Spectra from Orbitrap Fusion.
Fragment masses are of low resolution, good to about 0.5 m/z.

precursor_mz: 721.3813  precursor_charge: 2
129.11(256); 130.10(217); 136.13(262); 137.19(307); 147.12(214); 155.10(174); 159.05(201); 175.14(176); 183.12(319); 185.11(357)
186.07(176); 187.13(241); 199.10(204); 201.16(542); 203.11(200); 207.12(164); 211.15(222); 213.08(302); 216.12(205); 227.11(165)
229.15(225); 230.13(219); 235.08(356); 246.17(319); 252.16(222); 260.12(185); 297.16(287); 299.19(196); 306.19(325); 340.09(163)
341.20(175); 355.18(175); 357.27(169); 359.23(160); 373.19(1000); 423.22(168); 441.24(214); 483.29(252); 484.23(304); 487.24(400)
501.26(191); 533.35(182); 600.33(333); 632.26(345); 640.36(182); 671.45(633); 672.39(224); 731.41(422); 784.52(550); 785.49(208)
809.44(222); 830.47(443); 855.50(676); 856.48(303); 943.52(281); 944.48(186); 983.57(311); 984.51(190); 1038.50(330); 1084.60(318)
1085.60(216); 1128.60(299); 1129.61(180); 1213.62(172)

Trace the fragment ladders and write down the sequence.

Precursor (2+) at m/z 721.3813: neutral mass 1440.748 Da.

y ions: C-terminus first, starting mass water plus a proton (19.018):
y? 185.11: +166.09 = a gap (residues unknown)
y? 299.19: +114.08 = N
y? 487.24: +188.05 = a gap, perhaps G + M, or S + T
y? 600.33: +113.09 = L/I
y? 671.45: +71.12 = A
y? 784.52: +113.07 = L/I
y? 855.50: +70.98 = A
y? 983.57: +128.07 = K/Q
y? 1084.60: +101.03 = T
y? 1213.62: +129.02 = E
MH+ exceeds the last y ion by 228.14, corresponding to a gap, perhaps D + L/I, or E + V, or M + P, or N + N

What the steps support is (228.14 Da)ET(K/Q)ALAL(188.05 Da)N(166.09 Da); they leave the rest open. Mass does not tell L from I, so L stands for either.

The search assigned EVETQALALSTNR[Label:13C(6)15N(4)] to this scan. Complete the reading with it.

EV weighs 228.111, for the gap of 228.14.
ST weighs 188.080, for the gap of 188.05.
R[Label:13C(6)15N(4)] weighs 166.109, for the gap of 166.09.
Peptide mass: 1440.745 Da (calculated).

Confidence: 0.99
Marked peaks:
- 185.11: y1
- 299.19: y2
- 487.24: y4
- 600.33: y5
- 671.45: y6
- 784.52: y7
- 855.50: y8
- 983.57: y9
- 1084.60: y10
- 1213.62: y11
- 229.15: b2
- 211.15: b2-H2O
- 340.09: b3-H2O
- 441.24: b4-H2O
- 640.36: b6-H2O
- 201.16: a2
- 672.39: y6 13C
- 785.49: y7 13C
- 856.48: y8 13C
- 984.51: y9 13C
- 1085.60: y10 13C